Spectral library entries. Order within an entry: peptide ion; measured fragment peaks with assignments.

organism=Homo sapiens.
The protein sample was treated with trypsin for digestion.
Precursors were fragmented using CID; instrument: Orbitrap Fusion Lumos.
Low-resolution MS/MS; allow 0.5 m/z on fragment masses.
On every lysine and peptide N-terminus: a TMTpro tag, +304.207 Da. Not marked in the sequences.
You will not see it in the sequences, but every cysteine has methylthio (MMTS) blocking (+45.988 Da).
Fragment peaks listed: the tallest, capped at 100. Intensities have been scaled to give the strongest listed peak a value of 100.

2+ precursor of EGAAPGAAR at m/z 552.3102
974.50:5.0
972.39:3.9
971.43:6.0
950.56:10.5
949.46:42.9
948.44:10.6
947.48:48.4
946.50:89.0
945.50:12.9
944.43:49.9
943.45:100.0
942.50:88.5
930.52:5.9 [b8 isotope]
929.51:28.7 [b8]
926.39:4.3
925.49:4.5
874.44:11.7
872.44:8.9
871.48:9.6
859.53:4.2 [b7 isotope]
858.48:15.6 [b7]
799.38:4.9
787.43:8.4 [b6]
750.24:3.9
749.38:4.4
748.47:8.8
739.31:8.2
731.32:4.5
730.55:11.2 [b5]
701.69:12.8
698.51:14.3
683.45:5.6
671.33:9.9 [y8 isotope]
670.38:71.5 [y8]
660.08:40.2
659.26:8.1
654.26:4.3
636.44:16.2
634.33:10.1 [b4 isotope]
633.37:72.2 [b4]
632.15:5.0
615.73:9.3
613.37:6.5 [y7]
606.65:5.2
605.33:4.4 [a4]
598.08:8.5
562.25:18.2 [b3]
560.09:6.4
546.97:10.2
546.04:7.3
544.39:8.1
543.57:72.0 [prec-H2O++]
542.33:10.3 [y6]
540.42:6.0
539.14:7.5
537.94:8.1
536.94:5.5
535.51:7.2
534.43:27.3
532.56:4.5
531.41:17.5
530.27:18.2
526.54:8.5
525.30:4.4 [y6-NH3]
524.04:5.8
522.62:5.7
520.33:6.2
519.36:5.6
517.31:4.1
516.59:9.1
511.43:3.9
508.28:7.9
503.48:6.1
495.29:20.3
491.37:7.8 [b2]
490.49:5.2
483.81:4.5
478.22:12.9
472.31:3.9 [y5 isotope]
471.27:23.0 [y5]
465.45:5.3
454.24:17.3 [y5-NH3]
451.29:8.4
437.21:4.9
435.05:8.3 [b1 isotope]
434.24:53.0 [b1]
429.61:4.6
420.22:3.9
411.20:9.7
406.21:6.1 [a1]
394.34:4.7
388.33:3.9
365.67:4.4
321.23:7.2
305.25:6.7
297.24:6.6
233.17:5.6
230.15:9.9
226.14:4.6
175.15:11.7 [y1]
Confidence: 0.99

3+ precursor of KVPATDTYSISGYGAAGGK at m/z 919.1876
1685.93:4.0
1535.81:7.9 [y13]
1434.61:3.2
1314.38:3.3
1312.17:3.2
1301.83:3.7
1300.96:7.7
1299.94:19.4
1298.46:31.0
1291.01:4.0
1289.85:3.7
1272.81:5.8 [y11 isotope]
1271.70:13.2 [y11]
1196.63:5.8
1195.74:5.3
1184.87:6.9
1154.48:3.6
1153.60:20.5 [b18++]
1138.56:3.7
1125.64:17.3
1124.99:37.0 [b17++]
1117.66:4.3
1098.18:3.7
1097.20:27.0
1096.42:93.8 [b16++]
1094.51:3.6
1087.44:7.5
1082.44:4.5
1073.54:5.3
1072.56:30.5 [y9 isotope]
1071.53:46.2 [y9]
1061.65:19.0
1060.91:100.0 [b15++]
1053.32:5.5
1052.19:6.4
1047.57:3.1
1046.74:6.3
1026.11:9.9
1025.33:40.2 [b14++]
1016.31:4.1
1004.60:5.1 [b4]
997.18:51.1
996.50:21.9 [b13++]
993.44:3.0
985.54:12.1 [y8 isotope]
984.51:26.0 [y8]
983.69:5.4
982.78:17.7
960.99:10.0
951.48:4.5
928.54:11.5
927.53:14.2 [y7]
910.76:11.5
907.28:8.4
906.28:38.0 [b12-H2O++]
905.29:3.1
902.74:8.7
901.66:9.6
895.20:7.5
890.40:3.3
888.85:6.5
887.67:20.8
886.71:57.7 [b11++]
877.96:15.6 [b11-NH3++ or b11-H2O++]
859.62:3.1
843.79:11.0
843.10:20.6 [b10++]
837.58:6.6 [b2 isotope]
836.54:17.7 [b2]
835.11:13.8
834.21:62.2 [b10-H2O++]
829.64:4.9
787.38:7.6
786.59:14.5 [b9++]
777.75:20.4
765.42:23.9 [y6 isotope]
764.46:67.8 [y6]
763.55:5.3
746.47:4.4
745.42:10.5
744.15:7.3
743.20:23.4 [b8++]
737.45:3.7 [b1]
718.78:5.3
708.50:10.0 [y5 isotope]
707.51:25.1 [y5]
661.84:8.9
638.43:4.1
637.39:12.3 [y4 isotope]
636.44:62.2 [y4]
611.59:7.0
610.92:27.8 [b6++]
604.53:4.6
566.37:14.5 [y3 isotope]
565.39:60.7 [y3]
509.39:4.8 [y2 isotope]
508.35:22.2 [y2]
502.76:4.7
451.47:9.1 [y1]
418.48:4.5
Confidence: 0.99